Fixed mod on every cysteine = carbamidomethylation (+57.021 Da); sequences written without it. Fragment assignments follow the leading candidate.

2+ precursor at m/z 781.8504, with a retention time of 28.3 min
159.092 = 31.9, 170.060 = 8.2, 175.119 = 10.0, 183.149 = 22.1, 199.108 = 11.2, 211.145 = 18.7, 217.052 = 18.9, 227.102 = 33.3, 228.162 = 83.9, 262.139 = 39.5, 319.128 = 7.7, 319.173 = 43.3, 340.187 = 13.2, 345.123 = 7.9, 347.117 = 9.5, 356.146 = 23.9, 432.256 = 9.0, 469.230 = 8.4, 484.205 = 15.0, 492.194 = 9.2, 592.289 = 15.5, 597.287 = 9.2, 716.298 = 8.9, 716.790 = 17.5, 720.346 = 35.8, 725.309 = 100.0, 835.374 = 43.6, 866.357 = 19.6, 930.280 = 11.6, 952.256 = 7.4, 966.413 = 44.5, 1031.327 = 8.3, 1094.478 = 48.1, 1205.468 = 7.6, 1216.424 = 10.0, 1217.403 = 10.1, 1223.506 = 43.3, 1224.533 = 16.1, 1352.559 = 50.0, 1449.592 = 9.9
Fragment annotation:
  175.119 y1
  319.173 y3
  432.256 y4
  592.289 y5
  720.346 y6
  835.374 y7
  966.413 y8
  1094.478 y9
  1223.506 y10
  1352.559 y11
  725.309 y12++
  211.145 b2
  340.187 b3
  469.230 b4
  597.287 b5
  716.298 y12-H2O++
  716.790 y12-NH3++
  183.149 a2
  199.108 internal-PE-CO
  227.102 internal-PE
  356.146 internal-PEE
  484.205 internal-PEEQ
Assignment: LPEEQMDQCIGSR (prob. 0.99)
Modified residues: only the fixed ones | Formula: C62H103N19O24S2 | Mass error: -0.1 ppm | Explained intensity: 66% | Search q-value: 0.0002 | Measured neutral mass: 1561.686 Da | Residues whose order the peaks leave open: G11-S12

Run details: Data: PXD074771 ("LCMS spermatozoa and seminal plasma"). Species of origin: Equus caballus. Recorded for this sample: material: spermatozoa (semen pellet). Protein cleavage by trypsin. The instrument was Q Exactive HF, and the fragmentation method was HCD.